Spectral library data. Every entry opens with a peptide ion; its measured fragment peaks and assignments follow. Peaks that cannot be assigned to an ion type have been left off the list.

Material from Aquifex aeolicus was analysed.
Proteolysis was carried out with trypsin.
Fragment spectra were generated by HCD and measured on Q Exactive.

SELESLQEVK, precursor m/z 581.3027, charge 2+
(189.0868 65.7) (a2)
(201.1237 18.5) (SL internal)
(215.1389 46.4) (EL-28 internal)
(217.0817 100.0) (b2)
(229.1171 6.7) (EV internal)
(243.1337 47.1) (EL internal)
(246.1811 10.6) (y2)
(312.1541 6.8) (b3-18)
(330.1665 12.0) (b3)
(357.2133 6.5) (y3-18)
(375.2239 12.5) (y3)
(458.2251 6.7) (ESLQ internal)
(486.2603 9.0) (y4-17)
(503.2814 12.6) (y4)
(616.3696 9.2) (y5)
(703.3983 60.0) (y6)
(814.4325 12.4) (y7-18)
(832.4395 55.5) (y7)
(945.5175 69.7) (y8)
ID confidence: 99%